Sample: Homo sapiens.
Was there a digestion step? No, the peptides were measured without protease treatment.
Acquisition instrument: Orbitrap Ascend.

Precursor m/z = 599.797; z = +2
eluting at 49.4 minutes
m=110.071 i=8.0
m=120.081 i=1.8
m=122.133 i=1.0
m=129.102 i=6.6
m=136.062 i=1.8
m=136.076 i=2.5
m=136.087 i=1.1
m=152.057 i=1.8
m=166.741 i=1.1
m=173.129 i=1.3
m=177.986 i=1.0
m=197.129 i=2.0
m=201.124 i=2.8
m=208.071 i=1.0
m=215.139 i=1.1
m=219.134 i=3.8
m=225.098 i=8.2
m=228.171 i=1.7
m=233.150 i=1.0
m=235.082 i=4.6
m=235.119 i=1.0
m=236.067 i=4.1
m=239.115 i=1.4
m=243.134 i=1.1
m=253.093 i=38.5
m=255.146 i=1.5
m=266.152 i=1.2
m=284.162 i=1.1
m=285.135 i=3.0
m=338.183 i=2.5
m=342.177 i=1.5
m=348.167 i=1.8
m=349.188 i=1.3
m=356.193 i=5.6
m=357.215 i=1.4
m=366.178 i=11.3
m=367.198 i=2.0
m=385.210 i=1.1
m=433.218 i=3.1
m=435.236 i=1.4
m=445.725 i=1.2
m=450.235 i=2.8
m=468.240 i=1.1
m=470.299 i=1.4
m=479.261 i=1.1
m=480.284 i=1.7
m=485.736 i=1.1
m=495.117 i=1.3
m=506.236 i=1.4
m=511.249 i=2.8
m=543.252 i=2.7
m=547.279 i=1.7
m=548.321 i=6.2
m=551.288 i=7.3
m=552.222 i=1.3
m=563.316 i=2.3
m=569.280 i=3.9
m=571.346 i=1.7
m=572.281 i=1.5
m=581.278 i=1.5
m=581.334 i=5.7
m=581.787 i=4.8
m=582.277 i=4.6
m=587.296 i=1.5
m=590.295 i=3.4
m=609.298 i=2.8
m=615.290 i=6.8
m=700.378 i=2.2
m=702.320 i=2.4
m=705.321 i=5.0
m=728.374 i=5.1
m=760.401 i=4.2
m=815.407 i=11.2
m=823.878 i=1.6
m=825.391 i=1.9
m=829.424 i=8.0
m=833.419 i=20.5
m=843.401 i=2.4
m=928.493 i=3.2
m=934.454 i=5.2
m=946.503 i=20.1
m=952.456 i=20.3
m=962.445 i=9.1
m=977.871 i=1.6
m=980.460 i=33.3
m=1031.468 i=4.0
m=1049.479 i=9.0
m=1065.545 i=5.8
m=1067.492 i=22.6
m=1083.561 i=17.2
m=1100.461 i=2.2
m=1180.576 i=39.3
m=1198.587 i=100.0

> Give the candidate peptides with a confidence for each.
DHIKDSFHSL 0.99

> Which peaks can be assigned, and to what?
- 110.071: immonium H
- 120.081: immonium F
- 201.124: y2-H2O
- 219.134: y2
- 225.098: a2
- 235.082: b2-H2O
- 253.093: b2
- 285.135: int FH
- 338.183: a3
- 348.167: b3-H2O
- 356.193: y3
- 357.215: int IKD
- 366.178: b3
- 572.281: y5-H2O
- 590.295: y5
- 609.298: b5
- 705.321: y6
- 815.407: y7-H2O
- 825.391: b7-H2O
- 833.419: y7
- 843.401: b7
- 928.493: y8-H2O
- 946.503: y8
- 962.445: b8-H2O
- 980.460: b8
- 1049.479: b9-H2O
- 1065.545: y9-H2O
- 1067.492: b9
- 1083.561: y9
- 1198.587: precursor

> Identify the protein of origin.
Protein max (MAX, P61244), residues 37 to 46.

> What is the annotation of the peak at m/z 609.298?
The peak at m/z 609.298 comes from b5, that is, the first 5 residues (DHIKD), charge 1+.

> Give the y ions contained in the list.
y2, y3, y5, y6, y7, y8 and y9.